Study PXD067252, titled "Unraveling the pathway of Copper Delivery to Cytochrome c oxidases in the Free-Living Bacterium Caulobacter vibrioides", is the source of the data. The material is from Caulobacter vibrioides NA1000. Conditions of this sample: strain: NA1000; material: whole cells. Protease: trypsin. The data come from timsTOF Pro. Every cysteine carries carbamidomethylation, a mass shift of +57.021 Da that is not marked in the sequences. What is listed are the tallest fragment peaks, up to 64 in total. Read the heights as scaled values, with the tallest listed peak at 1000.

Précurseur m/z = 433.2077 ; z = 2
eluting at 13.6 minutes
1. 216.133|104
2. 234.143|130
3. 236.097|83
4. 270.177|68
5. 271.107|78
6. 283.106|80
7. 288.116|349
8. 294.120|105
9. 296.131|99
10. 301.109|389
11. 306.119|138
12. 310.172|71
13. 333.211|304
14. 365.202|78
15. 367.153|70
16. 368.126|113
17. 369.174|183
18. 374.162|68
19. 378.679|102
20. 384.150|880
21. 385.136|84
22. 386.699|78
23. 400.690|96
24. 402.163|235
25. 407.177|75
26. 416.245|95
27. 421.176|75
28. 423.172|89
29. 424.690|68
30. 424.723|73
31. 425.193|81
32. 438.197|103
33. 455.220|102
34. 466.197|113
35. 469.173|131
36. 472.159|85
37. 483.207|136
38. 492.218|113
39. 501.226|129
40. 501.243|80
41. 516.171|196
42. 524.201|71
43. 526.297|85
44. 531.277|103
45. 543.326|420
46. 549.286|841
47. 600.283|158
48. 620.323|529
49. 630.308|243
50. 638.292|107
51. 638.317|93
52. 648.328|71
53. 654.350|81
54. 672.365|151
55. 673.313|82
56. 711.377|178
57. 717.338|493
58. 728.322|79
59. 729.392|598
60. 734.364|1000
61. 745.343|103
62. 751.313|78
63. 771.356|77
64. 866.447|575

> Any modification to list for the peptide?
No modification to report.

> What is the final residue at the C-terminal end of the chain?
K = lysine.

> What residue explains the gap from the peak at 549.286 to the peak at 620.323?
A gap of 71.037 fits alanine (A), residue mass 71.037.

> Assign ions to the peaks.
y2 +SK (234.14); y3 +V (333.21); y5 +DT (549.29); y6 +A (620.32); y7 +N (734.36); y2-18 (216.13); y4-18 (416.25); y5-18 (531.28); y7-17 (717.34); b5-17 (516.17); parent-17^2 (424.69); internal ADT (288.12); internal NADT (402.16)

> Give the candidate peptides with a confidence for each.
1. MNADTVSK (confidence 99%)

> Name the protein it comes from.
Cytidine deaminase (CCNA_03107, A0A0H3CBF2), residues 1 to 8.

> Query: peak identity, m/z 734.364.
m/z 734.364 represents y7, namely the last 7 residues (NADTVSK), charge 1+.

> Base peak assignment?
At m/z 734.364: y7, corresponding to the last 7 residues (NADTVSK), charge 1+.